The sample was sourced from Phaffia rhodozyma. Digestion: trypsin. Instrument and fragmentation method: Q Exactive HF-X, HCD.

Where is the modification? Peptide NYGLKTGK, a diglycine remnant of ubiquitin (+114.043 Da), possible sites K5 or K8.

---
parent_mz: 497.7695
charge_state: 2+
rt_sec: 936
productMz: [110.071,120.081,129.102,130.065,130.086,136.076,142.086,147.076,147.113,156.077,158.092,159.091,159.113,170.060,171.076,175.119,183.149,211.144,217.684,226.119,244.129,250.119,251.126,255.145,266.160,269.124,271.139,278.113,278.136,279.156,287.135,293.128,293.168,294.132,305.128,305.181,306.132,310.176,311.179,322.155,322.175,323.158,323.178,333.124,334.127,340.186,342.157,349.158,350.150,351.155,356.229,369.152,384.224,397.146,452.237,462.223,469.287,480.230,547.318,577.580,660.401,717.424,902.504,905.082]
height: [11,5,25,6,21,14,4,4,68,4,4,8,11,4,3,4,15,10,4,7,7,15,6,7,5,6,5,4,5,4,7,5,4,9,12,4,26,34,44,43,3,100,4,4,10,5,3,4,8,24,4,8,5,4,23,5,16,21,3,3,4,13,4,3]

Modification at K5 explains y(1) at 147.113 and y(3) at 305.181; modification at K8 does not. It sits on K5: NYGLK(gg)TGK.

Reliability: very high, 99%
Fragment matches:
ion	m/z
y(1)	147.11
y(3)	305.18
y(4)	547.32
y(5)	660.40
y(6)	717.42
b(2)	278.11
y(1)-H2O	129.10
y(1)-NH3	130.09
a(2)	250.12
immonium Y	136.08